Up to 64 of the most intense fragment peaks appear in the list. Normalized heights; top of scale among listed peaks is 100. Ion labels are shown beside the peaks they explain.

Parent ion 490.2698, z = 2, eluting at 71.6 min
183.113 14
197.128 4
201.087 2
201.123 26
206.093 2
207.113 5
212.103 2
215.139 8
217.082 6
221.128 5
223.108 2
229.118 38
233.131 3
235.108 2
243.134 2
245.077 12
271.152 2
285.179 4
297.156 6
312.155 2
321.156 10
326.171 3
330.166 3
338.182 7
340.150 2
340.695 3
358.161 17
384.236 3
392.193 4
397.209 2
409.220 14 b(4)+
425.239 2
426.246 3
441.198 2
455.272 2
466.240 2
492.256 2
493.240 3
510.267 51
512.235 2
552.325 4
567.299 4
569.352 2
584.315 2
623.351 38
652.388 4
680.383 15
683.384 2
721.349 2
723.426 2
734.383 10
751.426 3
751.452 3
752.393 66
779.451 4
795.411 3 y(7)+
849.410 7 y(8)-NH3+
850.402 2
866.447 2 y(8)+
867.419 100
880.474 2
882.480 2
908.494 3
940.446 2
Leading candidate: LASHIGPER
Match confidence: probable
PTMs: none; Formula: C42H70N14O13; Mass error: +0.4 ppm; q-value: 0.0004; From protein: DUF1848 domain-containing protein (CT1572, Q8KC54); Position in protein: 129-137; Species: Chlorobaculum tepidum; Observed mass: 978.525 Da; Order taken from the database: S3-H4, I5-R9
Likely interfering peptide: IDELTAYR (2+, m/z 490.76): 229.12 b(2)+; 338.18 y(2)+; 358.16 b(3)+; 510.27 y(4)+; 623.35 y(5)+; 752.39 y(6)+; 867.42 y(7)+

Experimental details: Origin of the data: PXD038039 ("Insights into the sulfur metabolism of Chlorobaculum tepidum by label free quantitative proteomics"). In terms of species, the sample is from Chlorobaculum tepidum TLS. Sample conditions: material: whole cell lysate; time: 40 hours post incubation. The protease here was trypsin. Method used for fragmentation: HCD.